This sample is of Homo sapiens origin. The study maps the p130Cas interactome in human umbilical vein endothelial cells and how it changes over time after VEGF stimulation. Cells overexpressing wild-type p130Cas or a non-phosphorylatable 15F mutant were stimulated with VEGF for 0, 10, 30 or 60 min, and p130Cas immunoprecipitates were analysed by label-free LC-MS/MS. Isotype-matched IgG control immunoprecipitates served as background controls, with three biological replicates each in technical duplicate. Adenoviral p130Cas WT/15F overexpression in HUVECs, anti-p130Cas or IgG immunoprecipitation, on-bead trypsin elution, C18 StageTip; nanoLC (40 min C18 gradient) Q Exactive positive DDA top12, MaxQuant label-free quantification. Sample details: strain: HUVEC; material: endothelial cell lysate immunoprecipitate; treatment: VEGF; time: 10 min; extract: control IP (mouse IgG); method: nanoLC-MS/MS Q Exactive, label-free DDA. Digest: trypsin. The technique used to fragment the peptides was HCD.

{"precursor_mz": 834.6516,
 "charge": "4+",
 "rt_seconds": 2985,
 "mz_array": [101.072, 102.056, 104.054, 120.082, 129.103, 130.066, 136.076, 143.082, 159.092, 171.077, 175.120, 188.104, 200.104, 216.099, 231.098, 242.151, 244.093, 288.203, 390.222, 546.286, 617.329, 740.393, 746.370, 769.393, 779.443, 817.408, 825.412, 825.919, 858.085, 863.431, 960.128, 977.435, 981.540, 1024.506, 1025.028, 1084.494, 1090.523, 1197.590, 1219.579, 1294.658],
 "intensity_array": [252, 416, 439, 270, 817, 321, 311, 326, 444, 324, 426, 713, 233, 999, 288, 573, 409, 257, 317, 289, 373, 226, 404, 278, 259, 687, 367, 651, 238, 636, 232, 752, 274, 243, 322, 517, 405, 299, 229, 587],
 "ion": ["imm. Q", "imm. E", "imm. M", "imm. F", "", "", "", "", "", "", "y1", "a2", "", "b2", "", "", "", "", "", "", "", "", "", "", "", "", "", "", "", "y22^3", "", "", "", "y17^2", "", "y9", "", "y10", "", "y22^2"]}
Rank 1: NTDQASMPENTVAQKLC(cam)HLLGMNVMEFTR
Confidence: toss-up
Neutral mass: 3334.577 Da